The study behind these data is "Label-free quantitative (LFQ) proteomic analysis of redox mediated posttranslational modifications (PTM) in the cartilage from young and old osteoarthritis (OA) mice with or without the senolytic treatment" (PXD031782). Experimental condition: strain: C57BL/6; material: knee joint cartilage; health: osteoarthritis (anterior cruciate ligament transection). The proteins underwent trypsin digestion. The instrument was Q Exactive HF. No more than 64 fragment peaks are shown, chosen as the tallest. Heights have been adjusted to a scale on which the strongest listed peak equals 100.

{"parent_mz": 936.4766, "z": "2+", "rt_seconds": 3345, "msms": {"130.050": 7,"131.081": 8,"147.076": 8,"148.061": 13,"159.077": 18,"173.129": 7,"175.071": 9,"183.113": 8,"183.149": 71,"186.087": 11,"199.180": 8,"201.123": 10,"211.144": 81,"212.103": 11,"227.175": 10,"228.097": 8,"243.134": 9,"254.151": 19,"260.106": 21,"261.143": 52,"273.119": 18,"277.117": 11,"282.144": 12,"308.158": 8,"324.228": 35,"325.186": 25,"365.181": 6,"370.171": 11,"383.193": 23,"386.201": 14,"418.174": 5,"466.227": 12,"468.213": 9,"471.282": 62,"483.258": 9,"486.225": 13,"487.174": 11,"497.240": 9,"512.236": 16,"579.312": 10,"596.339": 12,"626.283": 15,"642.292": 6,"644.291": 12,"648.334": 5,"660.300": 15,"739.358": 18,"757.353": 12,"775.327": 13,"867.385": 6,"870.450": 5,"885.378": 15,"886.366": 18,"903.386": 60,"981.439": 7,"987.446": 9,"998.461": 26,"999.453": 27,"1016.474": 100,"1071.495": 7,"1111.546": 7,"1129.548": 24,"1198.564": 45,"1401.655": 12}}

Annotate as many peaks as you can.
130.050 y1-H2O, 131.081 internal-GT-CO, 148.061 y1, 159.077 internal-GT, 173.129 internal-IS-CO, 183.113 internal-IS-H2O, 183.149 internal-PL-CO, 186.087 internal-QG, 199.180 internal-II-CO, 201.123 internal-IS, 211.144 internal-PL, 212.103 internal-NP, 227.175 internal-II, 243.134 y2-H2O, 260.106 b2, 261.143 y2, 273.119 internal-SAN, 324.228 internal-PLL, 325.186 internal-NPL, 370.171 internal-SANP, 386.201 internal-ISAN, 418.174 b4, 471.282 y4, 642.292 b6-H2O, 660.300 b6, 775.327 b7, 885.378 b8-H2O, 886.366 b8-NH3, 903.386 b8, 998.461 b9-H2O, 999.453 b9-NH3, 1016.474 b9, 1111.546 b10-H2O, 1129.548 b10, 1198.564 b11-H2O, 1401.655 b13

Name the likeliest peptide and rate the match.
{"MQGTLEDQIISANPLLE": "99%"}

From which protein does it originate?
Myosin-2 (Myh2, G3UW82), residues 215 to 231; number of other genes with the same peptide: 3.

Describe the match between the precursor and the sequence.
From the calculated m/z, 936.4746, an error of +2.1 ppm follows.

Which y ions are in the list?
y1, y2 and y4.